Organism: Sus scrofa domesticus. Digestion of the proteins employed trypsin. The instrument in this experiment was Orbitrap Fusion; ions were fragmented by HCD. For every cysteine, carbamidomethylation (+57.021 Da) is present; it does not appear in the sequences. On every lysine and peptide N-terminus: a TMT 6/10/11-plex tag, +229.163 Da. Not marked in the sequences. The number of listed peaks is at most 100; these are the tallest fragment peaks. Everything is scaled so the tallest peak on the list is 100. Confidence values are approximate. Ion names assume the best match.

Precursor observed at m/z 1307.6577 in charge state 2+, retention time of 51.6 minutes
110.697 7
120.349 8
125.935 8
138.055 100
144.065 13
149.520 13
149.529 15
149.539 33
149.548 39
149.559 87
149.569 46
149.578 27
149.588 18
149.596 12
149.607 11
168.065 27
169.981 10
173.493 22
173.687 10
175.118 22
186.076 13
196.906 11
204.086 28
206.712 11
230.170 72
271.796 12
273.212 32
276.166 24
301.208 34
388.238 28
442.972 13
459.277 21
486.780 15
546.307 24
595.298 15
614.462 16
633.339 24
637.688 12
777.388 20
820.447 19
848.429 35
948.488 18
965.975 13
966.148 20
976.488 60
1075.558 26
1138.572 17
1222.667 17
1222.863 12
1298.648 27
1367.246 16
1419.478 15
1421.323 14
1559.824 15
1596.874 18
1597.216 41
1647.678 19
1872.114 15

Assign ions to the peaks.
y1 at 175.118 | y2 at 276.166 | y8 at 820.447 | y12 at 1138.572 | b1 at 301.208 | b2 at 388.238 | b3 at 459.277 | b4 at 546.307 | b5 at 633.339 | b7 at 777.388 | b8 at 848.429 | b9 at 976.488 | b10 at 1075.558 | a1 at 273.212 | a9 at 948.488 | prec-H2O(2+) at 1298.648 | cleaved tag at 230.170

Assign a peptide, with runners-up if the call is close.
ASASSSGAQVGGSISSGSSASSVTVTR
Match confidence: high, 99%
Other candidates: -

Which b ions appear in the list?
b1, b2, b3, b4, b5, b7, b8, b9 and b10.

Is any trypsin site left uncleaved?
No.

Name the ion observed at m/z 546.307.
For m/z 546.307, the assignment is b4: the first 4 residues (ASAS), charge 1+.